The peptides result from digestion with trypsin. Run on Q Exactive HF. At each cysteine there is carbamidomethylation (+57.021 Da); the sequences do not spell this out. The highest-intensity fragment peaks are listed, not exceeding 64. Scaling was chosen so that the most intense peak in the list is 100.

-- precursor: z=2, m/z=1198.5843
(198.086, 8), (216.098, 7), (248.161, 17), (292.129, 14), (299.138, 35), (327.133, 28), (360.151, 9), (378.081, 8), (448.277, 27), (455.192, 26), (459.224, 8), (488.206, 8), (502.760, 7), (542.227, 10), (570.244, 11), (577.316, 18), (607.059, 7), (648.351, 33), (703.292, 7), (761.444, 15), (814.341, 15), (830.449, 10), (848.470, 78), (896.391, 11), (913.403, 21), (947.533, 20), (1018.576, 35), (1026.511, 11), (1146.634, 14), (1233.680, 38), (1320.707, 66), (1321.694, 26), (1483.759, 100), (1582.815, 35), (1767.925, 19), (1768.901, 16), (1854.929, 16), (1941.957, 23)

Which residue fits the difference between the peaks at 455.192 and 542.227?
Spacing 87.035 -> serine (S), residue mass 87.032.

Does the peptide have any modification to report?
Negative.

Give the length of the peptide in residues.
Residue count: 22.

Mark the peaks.
y_2 (248.161) | y_4 (448.277) | y_5 (577.316) | y_6 (648.351) | y_7 (761.444) | y_8 (848.470) | y_9 (947.533) | y_10 (1018.576) | y_11 (1146.634) | y_12 (1233.680) | y_13 (1320.707) | y_14 (1483.759) | y_15 (1582.815) | y_17 (1767.925) | y_18 (1854.929) | y_19 (1941.957) | b_2 (327.133) | b_3 (455.192) | b_4 (542.227) | b_7 (814.341) | b_8 (913.403) | y_8-H2O (830.449) | y_20-H2O 2+ (1026.511) | b_8-NH3 (896.391) | a_2 (299.138) | int(QS-H2O) (198.086) | int(QS) (216.098) | int(YQ) (292.129) | int(QSSG) (360.151)

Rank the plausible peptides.
  YYQSSGQVYSSQAVSLAESLTK [99%]

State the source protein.
Nephrocystin 3-like N-terminal domain-containing protein (ASPBRDRAFT_162737, A0A1L9U5M6), residues 1034 to 1055.